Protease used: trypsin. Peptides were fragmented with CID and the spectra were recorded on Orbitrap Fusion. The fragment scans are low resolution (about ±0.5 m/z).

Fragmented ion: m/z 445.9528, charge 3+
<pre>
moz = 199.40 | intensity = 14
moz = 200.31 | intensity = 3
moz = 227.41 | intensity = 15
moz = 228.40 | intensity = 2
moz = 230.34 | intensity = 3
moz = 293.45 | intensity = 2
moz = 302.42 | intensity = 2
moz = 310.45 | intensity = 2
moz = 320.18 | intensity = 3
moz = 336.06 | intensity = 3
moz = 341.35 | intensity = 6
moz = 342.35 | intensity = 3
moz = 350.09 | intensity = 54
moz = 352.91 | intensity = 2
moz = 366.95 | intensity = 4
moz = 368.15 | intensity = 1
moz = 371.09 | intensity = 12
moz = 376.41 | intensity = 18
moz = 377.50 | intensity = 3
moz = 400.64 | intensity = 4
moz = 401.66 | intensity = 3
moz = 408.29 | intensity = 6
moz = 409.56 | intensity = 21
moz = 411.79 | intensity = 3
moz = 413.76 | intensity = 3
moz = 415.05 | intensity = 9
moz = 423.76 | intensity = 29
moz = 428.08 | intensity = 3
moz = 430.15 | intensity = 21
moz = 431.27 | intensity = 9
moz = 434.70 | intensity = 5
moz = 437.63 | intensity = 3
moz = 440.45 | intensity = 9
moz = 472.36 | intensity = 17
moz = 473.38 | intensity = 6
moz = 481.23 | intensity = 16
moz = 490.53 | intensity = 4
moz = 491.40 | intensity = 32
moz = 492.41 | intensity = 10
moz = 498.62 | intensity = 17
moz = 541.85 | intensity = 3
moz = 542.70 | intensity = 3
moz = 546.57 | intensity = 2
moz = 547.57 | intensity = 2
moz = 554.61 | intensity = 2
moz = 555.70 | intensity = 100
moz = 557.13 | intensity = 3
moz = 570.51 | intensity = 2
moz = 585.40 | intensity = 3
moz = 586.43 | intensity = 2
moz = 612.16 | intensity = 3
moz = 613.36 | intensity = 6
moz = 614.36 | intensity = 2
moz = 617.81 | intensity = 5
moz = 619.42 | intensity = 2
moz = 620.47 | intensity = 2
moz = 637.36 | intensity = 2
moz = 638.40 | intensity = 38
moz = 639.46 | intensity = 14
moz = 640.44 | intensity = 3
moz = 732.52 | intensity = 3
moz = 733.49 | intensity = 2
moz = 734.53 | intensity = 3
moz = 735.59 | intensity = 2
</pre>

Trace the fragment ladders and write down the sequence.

Precursor m/z = 445.9528, charge = 3+, neutral mass = 1334.837 Da.

y series from the C-terminal end, starting value H2O + H+ (19.018):
y1 376.41: +357.39 = K(+229.16)
y2 491.40: +114.99 = D
y3 638.40: +147.00 = F
MH+ - last y ion: 697.44 = residues left unassigned

The b ions, taken from the N-terminus, build up from a proton (1.007):
b2 227.41: +226.40 = perhaps E + P, or L/I + L/I (order unknown)
b3 341.35: +113.94 = N

From b 341.35, y 638.40 and the neutral mass: 357.10 = K(+229.16)

Together the steps give <226.40>NK(tmt)FDK(tmt), with each open stretch written as its mass.

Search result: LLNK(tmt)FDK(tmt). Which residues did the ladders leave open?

226.40 Da is LL, whose residues add up to 226.168.
Whole peptide: calculated 1334.833 Da, measured 1334.837.

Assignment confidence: very high, 98%
Peak annotations: b(2) = 227.41; b(3) = 341.35; b(4)++ = 350.09; y(1) = 376.41; y(1) isotope = 377.50; b(5)++ = 423.76; b(6)++ = 481.23; y(2) = 491.40; y(2) isotope = 492.41; y(4)++ = 498.62; y(5)++ = 555.70; y(6)++ = 612.16; y(3) = 638.40; y(3) isotope = 639.46